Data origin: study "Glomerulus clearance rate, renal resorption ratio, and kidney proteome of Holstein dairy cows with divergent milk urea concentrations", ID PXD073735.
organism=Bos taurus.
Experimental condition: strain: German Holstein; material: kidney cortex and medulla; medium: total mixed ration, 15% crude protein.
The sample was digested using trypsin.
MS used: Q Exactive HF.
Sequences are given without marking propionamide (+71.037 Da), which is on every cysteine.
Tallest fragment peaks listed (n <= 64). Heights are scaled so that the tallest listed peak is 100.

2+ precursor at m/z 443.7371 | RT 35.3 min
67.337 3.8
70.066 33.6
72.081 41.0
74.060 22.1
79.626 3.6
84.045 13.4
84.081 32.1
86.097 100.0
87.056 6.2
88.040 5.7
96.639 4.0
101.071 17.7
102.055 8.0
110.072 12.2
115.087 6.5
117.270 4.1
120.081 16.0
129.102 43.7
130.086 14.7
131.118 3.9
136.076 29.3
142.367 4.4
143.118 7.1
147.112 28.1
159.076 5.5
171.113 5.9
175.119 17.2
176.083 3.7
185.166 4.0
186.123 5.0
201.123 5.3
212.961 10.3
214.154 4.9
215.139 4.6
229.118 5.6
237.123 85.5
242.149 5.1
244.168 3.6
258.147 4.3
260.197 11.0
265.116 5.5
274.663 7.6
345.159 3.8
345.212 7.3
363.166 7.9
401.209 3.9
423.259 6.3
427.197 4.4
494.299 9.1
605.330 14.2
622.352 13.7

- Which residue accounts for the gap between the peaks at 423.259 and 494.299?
  The observed gap, 71.040, agrees with the residue mass of alanine (A), 71.037.

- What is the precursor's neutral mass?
  That works out to 885.460 Da: (m/z − 1.00728) × 2.

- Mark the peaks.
  y1 at 147.112; y2 at 260.197; y3 at 423.259; y4 at 494.299; y5 at 622.352; b2 at 265.116; y1-H2O at 129.102; y1-NH3 at 130.086; y5-NH3 at 605.330; a1 at 74.060; a2 at 237.123; int(YQA) at 363.166; imm(Q-NH3) at 84.045; imm(K-NH3) at 84.081; imm(L/I) at 86.097; imm(Q) at 101.071; imm(Y) at 136.076

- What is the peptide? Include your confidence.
  TYQAYLK - near certain, 98%

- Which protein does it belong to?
  Hydroxyproline dehydrogenase (PRODH2, A6QQ74), residues 272 to 278.

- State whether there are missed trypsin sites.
  No, none.